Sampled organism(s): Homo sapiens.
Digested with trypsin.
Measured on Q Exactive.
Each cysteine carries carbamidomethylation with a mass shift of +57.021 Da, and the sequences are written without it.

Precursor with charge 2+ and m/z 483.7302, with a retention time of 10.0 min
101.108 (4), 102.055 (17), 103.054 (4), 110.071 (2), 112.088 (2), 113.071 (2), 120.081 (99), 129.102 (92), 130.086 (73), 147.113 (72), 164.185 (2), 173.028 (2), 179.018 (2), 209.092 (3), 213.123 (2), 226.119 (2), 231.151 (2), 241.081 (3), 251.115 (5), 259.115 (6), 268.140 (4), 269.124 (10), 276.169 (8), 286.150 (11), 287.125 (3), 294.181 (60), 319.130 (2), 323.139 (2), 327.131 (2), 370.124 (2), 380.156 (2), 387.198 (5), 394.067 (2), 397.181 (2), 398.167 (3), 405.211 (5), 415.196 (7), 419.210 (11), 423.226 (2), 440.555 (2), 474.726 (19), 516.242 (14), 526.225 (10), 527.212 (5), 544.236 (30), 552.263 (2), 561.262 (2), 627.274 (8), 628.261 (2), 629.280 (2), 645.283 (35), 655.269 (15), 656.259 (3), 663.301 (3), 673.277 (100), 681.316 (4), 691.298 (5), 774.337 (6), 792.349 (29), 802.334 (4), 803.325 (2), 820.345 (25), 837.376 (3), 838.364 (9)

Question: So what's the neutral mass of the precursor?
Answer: The calculation (m/z − 1.00728) × 2 returns 965.446 Da.

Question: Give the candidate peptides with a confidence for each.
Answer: EREEEFK - firm, 99%

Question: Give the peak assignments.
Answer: 147.113 [y1] | 294.181 [y2] | 423.226 [y3] | 552.263 [y4] | 681.316 [y5] | 419.210 [y6²⁺] | 286.150 [b2] | 415.196 [b3] | 544.236 [b4] | 673.277 [b5] | 820.345 [b6] | 129.102 [y1-H2O] | 130.086 [y1-NH3] | 276.169 [y2-H2O] | 405.211 [y3-H2O] | 663.301 [y5-H2O] | 268.140 [b2-H2O] | 269.124 [b2-NH3] | 397.181 [b3-H2O] | 398.167 [b3-NH3] | 526.225 [b4-H2O] | 527.212 [b4-NH3] | 655.269 [b5-H2O] | 656.259 [b5-NH3] | 802.334 [b6-H2O] | 803.325 [b6-NH3] | 102.055 [a1] | 387.198 [a3] | 516.242 [a4] | 645.283 [a5] | 792.349 [a6] | 474.726 [precursor-H2O²⁺] | 101.108 [immonium K] | 112.088 [immonium R-NH3] | 120.081 [immonium F]

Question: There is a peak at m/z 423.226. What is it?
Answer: What appears at m/z 423.226 is y3, namely the last 3 residues (EFK), charge 1+.